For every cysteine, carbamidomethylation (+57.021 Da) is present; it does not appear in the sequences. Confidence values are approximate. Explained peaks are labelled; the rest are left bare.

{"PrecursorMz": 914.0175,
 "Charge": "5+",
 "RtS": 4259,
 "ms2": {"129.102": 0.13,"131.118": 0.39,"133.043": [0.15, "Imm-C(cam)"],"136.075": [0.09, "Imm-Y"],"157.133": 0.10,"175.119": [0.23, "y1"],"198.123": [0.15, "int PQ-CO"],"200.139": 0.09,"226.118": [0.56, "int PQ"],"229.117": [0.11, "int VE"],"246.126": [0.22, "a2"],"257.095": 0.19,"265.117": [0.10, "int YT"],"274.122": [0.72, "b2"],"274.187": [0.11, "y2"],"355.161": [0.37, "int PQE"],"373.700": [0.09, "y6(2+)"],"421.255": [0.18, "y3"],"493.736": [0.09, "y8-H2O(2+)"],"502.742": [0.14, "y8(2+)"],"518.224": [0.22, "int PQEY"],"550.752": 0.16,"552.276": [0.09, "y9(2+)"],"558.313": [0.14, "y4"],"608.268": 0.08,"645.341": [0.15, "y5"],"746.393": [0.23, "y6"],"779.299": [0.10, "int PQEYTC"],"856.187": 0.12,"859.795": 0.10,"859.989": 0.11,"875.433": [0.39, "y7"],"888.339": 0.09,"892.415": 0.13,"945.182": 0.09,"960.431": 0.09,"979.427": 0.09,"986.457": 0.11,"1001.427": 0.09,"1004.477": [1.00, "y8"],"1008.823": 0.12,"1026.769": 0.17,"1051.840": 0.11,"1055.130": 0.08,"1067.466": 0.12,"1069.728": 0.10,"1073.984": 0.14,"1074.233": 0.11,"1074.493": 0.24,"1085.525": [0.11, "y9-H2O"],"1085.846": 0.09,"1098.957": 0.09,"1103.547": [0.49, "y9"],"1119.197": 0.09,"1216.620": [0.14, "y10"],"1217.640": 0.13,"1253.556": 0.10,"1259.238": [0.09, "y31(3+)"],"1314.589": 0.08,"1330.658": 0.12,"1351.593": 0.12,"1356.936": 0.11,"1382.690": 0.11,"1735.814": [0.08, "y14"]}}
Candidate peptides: {"ICPQEYTCCTTEMEDKLSQQSKLEFENLVEETSHFVR": "probable"}
Monoisotopic mass: 4565.0495 Da; Measured neutral mass: 4565.051 Da; Order not fixed by the main ion series: I1-C2, P3-Y6, T7-L23, E24-N27

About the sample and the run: This sample is of Homo sapiens origin. The sample: clinical group: histologically normal; time: fetal; material: testis; extract: basic reversed-phase peptide fractionation; method: basic reversed-phase fractionation, LTQ Orbitrap Elite; fraction: 07. Proteolysis was carried out with trypsin. The technique used to fragment the peptides was HCD.